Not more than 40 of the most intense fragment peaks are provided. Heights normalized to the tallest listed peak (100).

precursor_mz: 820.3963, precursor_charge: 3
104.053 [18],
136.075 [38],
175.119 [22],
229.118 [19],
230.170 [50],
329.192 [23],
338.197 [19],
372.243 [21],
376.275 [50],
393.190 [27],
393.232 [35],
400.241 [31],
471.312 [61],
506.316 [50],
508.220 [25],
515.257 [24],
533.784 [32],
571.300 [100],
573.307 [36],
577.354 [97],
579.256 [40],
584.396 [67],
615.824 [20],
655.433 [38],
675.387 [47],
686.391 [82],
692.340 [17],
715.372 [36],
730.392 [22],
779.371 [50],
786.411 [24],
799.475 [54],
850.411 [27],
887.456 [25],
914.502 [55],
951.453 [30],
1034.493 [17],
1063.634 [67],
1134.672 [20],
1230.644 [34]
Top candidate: (+229.16)-DLDLIDSTGAMM(+15.99)TASLADAM(+15.99)R - weak; or (+229.16)-DLDLIDSTGAM(+15.99)MTASLADAM(+15.99)R - weak
The fragments leave the site open.
Organism: Oceanidesulfovibrio marinus
Peak labels (best match):
104.053 [18] M immonium,
136.075 [38] unassigned,
175.119 [22] y1,
229.118 [19] unassigned,
230.170 [50] tag ion,
329.192 [23] y3-CH4SO,
338.197 [19] unassigned,
372.243 [21] unassigned,
376.275 [50] unassigned,
393.190 [27] y3,
393.232 [35] unassigned,
400.241 [31] unassigned,
471.312 [61] unassigned,
506.316 [50] unassigned,
508.220 [25] y4,
515.257 [24] y5-CH4SO,
533.784 [32] unassigned,
571.300 [100] unassigned,
573.307 [36] b3,
577.354 [97] unassigned,
579.256 [40] y5,
584.396 [67] unassigned,
615.824 [20] unassigned,
655.433 [38] unassigned,
675.387 [47] unassigned,
686.391 [82] b4,
692.340 [17] y6,
715.372 [36] y7-CH4SO,
730.392 [22] unassigned,
779.371 [50] y7,
786.411 [24] y8-CH4SO,
799.475 [54] b5,
850.411 [27] y8,
887.456 [25] y9-CH4SO,
914.502 [55] b6,
951.453 [30] y9,
1034.493 [17] y10-CH4SO,
1063.634 [67] unassigned,
1134.672 [20] unassigned,
1230.644 [34] b10

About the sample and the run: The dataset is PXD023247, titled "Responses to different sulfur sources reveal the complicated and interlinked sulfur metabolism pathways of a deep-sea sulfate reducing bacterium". The analysed material came from Oceanidesulfovibrio marinus. Sample conditions: run type: fraction series; strain: CS1; material: cells. The protease used was trypsin. The mass spectrometer used was Q Exactive Plus, with HCD as the fragmentation method.